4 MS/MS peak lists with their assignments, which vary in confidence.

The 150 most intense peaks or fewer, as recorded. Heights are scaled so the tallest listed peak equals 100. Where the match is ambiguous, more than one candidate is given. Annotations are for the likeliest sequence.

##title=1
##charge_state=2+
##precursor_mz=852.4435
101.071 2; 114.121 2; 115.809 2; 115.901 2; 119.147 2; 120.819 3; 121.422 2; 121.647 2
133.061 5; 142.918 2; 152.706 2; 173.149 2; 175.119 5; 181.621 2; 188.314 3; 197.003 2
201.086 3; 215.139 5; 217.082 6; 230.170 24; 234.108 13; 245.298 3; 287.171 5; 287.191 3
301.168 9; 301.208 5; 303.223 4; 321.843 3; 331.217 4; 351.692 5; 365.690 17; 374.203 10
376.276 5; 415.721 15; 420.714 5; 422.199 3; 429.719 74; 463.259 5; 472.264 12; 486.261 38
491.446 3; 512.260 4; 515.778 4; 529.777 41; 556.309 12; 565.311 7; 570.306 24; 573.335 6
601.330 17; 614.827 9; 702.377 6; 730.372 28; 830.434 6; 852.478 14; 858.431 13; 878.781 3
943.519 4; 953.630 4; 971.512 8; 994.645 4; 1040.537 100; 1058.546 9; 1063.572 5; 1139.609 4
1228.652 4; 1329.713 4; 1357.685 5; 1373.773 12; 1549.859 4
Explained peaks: nothing assigned
Match: unidentified

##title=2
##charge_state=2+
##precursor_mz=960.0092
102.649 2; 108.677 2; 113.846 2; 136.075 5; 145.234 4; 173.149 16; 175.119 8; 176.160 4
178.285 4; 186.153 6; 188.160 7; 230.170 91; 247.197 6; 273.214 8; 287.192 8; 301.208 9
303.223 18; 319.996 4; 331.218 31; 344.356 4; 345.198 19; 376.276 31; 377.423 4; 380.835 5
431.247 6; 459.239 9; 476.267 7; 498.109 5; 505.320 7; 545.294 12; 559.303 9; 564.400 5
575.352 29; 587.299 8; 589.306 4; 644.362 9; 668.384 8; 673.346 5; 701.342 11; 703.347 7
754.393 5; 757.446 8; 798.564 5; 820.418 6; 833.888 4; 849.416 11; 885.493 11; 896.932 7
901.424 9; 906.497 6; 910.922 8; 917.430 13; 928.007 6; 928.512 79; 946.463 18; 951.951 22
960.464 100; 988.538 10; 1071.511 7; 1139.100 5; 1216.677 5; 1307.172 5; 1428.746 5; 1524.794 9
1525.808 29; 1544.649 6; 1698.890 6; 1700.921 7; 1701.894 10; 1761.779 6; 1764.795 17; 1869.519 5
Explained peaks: nothing assigned
Match: unknown

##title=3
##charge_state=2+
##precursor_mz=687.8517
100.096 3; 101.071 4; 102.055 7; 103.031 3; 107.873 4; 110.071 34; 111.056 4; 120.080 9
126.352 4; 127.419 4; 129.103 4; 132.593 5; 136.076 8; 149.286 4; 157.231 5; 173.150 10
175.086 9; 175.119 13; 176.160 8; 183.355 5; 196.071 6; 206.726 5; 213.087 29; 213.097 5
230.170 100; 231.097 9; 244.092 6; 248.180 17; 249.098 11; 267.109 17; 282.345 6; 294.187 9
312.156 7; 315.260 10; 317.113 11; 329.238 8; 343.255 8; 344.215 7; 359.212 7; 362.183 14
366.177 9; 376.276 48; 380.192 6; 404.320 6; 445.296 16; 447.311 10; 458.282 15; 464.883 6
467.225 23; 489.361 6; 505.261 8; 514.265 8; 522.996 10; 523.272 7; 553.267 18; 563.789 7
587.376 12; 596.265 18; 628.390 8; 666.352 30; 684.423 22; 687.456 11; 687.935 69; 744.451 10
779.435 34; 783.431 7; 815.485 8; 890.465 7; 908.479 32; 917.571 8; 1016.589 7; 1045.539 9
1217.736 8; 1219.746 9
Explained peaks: nothing assigned
Match: none found

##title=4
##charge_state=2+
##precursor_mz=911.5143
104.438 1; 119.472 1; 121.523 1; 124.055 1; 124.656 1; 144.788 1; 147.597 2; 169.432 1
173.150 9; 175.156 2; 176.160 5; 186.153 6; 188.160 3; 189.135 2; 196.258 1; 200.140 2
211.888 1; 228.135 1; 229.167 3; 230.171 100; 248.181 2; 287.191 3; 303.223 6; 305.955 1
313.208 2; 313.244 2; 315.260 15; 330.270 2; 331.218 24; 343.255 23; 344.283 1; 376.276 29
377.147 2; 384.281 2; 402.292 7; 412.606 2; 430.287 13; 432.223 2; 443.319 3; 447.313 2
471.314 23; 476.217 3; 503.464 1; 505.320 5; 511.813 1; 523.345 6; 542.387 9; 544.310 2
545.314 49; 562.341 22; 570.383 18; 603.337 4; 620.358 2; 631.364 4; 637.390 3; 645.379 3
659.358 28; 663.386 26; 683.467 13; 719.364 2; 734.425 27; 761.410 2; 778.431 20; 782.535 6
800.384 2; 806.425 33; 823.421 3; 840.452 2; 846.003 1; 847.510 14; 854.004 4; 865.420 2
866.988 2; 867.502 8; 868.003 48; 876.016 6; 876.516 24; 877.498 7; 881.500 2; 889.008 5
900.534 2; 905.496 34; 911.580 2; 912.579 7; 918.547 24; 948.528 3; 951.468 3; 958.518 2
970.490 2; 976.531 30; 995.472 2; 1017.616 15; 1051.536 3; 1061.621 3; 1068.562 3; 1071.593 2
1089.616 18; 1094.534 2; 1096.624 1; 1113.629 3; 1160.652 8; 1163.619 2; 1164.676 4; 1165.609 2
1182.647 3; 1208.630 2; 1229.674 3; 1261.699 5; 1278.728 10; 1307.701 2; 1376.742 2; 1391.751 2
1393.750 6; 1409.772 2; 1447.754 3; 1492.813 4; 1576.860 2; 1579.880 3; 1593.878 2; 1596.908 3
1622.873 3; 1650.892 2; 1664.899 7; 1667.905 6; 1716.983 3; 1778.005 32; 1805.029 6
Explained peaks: nothing assigned
Match: no confident match

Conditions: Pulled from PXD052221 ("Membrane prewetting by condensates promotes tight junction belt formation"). Taxonomy: Canis lupus familiaris. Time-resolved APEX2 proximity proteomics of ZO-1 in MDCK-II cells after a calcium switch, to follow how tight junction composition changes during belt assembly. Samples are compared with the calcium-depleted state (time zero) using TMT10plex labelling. Proteins were proteolysed with trypsin. Spectra from Orbitrap Fusion Lumos.